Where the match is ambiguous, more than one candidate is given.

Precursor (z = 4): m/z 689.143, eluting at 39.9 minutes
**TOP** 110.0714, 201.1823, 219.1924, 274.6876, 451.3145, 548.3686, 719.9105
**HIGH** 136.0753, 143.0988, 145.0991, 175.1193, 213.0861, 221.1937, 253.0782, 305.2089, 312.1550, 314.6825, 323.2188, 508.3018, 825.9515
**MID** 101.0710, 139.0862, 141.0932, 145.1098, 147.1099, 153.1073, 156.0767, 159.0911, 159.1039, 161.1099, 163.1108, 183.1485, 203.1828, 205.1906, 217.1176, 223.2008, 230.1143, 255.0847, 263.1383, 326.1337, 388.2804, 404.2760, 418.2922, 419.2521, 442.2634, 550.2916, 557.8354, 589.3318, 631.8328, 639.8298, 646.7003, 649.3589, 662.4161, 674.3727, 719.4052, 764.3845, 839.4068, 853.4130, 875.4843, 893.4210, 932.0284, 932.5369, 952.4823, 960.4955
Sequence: (+304.21)-NMVDELK(+304.21)PDVITQNPK(+304.21) (0.99)
Mods: an iTRAQ 8-plex tag on the N-terminus, an iTRAQ 8-plex tag on K7 and an iTRAQ 8-plex tag on K16; Formula: C100[13C]21H205N30[15N]3O36S; Order not fixed by the main ion series: L6-K7, P8-D9, T12-Q13
Fragment assignments:
- b7^2, 719.9105
- y2, 548.3686
- y1, 451.3145
- y2^2, 274.6876
- intact tag, 305.2089
- b9^2, 825.9515
- internal-PDV, 312.1550
- b10^2, 875.4843
- b1, 419.2521
- b5, 893.4210
- b11^2 isotope, 932.5369
- b2, 550.2916
- b4, 764.3845
- y3, 662.4161
- imm. Q, 101.0710
- internal-VITQ, 442.2634
- b11^2, 932.0284
- b3, 649.3589

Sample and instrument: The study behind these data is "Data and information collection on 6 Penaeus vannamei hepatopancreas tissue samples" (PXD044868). Species sampled: Penaeus vannamei. Conditions of this sample: material: hepatopancreas; treatment: white spot syndrome virus infection; time: 12 h post infection. The protease used was trypsin. For these measurements the instrument was Q Exactive HF.